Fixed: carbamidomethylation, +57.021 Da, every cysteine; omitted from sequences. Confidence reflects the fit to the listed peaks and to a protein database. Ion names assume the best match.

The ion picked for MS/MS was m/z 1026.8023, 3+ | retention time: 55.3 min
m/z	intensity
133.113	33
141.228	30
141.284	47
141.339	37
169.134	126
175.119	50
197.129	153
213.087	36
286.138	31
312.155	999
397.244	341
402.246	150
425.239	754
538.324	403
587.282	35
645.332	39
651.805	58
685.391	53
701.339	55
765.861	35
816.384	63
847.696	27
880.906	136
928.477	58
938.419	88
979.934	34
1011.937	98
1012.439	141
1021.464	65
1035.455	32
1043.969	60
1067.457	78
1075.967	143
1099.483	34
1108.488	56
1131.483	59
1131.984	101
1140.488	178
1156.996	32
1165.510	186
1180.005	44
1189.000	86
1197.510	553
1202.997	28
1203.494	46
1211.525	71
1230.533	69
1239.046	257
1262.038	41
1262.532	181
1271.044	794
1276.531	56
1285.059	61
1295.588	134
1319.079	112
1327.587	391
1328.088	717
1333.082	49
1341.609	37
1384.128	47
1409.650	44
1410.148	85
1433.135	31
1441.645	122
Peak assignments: 175.12 (y_1); 402.25 (y_3); 645.33 (y_5); 587.28 (y_9^2+); 651.81 (y_10^2+); 701.34 (y_11^2+); 765.86 (y_12^2+); 816.38 (y_13^2+); 880.91 (y_14^2+); 938.42 (y_15^2+); 1011.94 (y_16^2+); 1075.97 (y_17^2+); 1140.49 (y_18^2+); 1197.51 (y_19^2+); 1271.04 (y_20^2+); 1327.59 (y_21^2+); 1384.13 (y_22^2+); 1441.65 (y_23^2+); 197.13 (b_2); 312.16 (b_3); 425.24 (b_4); 538.32 (b_5); 685.39 (b_6); 928.48 (b_8); 979.93 (y_16-CH4SO^2+); 1043.97 (y_17-CH4SO^2+); 1067.46 (y_17-NH3^2+); 1108.49 (y_18-CH4SO^2+); 1131.48 (y_18-H2O^2+); 1131.98 (y_18-NH3^2+); 1165.51 (y_19-CH4SO^2+); 1189.00 (y_19-NH3^2+); 1239.05 (y_20-CH4SO^2+); 1262.04 (y_20-H2O^2+); 1262.53 (y_20-NH3^2+); 1295.59 (y_21-CH4SO^2+); 1319.08 (y_21-NH3^2+); 1409.65 (y_23-CH4SO^2+); 1433.14 (y_23-NH3^2+); 169.13 (a_2); 397.24 (a_4); 1012.44 (y_16^2+ iso1); 1328.09 (y_21^2+ iso1); 1410.15 (y_23-CH4SO^2+ iso1)
Putative peptide: (+26.02)-VADILFNEQM(+15.99)DETEVEERNEQDVQR
Reliability: fairly confident
Not ruled out: none in contention
Mods: an acetaldehyde adduct on the N-terminus and oxidation on M10 | Calculated mass: 3077.3884 Da | Backbone bonds with an ion: 18 of 24 | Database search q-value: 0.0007 | From protein: Condensin complex subunit dpy-26 (dpy-26, G5EGE9) | Location: 685-709 | Protein's organism: Caenorhabditis elegans | Residues the ladder does not order: V1-A2, E17-E20, Q21-D22, V23-Q24

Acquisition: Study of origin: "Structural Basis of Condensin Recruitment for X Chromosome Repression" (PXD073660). The sample is from Caenorhabditis elegans. The sample: treatment: BS3 cross-linking; dose: 0.5 mM BS3; extract: in-gel trypsin digest of cross-linked bands. Proteins were subjected to digestion with trypsin. MS/MS acquired on Orbitrap Ascend.